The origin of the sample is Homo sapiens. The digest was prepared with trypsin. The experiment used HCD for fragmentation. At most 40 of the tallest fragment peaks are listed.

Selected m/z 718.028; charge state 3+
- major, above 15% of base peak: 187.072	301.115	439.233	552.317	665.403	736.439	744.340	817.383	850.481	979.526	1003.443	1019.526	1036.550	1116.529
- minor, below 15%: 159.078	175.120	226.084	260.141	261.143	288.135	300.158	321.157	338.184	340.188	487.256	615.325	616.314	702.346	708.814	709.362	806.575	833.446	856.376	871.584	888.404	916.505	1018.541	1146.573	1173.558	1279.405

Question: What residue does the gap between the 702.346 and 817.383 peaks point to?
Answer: The gap comes to 115.037. The residue that fits is aspartate (D), residue mass 115.027.

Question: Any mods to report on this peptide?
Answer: No modification to report.

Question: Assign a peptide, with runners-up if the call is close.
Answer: FPLEGASDADIGENALLTYR (prob. 99%)

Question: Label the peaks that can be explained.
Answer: 159.078: internal-AS, 175.120: y1, 187.072: internal-EG, 300.158: internal-LEG, 301.115: internal-GEN, 321.157: y2-NH3, 338.184: y2, 340.188: internal-PLE, 439.233: y3, 487.256: b4, 552.317: y4, 665.403: y5, 702.346: b7, 736.439: y6, 817.383: b8, 850.481: y7, 979.526: y8, 1003.443: b10, 1018.541: y9-H2O, 1019.526: y9-NH3, 1036.550: y9, 1116.529: b11, 1173.558: b12

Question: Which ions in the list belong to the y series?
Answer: y1, y2, y3, y4, y5, y6, y7, y8 and y9.

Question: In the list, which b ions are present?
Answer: b4, b7, b8, b10, b11 and b12.

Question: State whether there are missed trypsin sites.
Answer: The peptide contains none.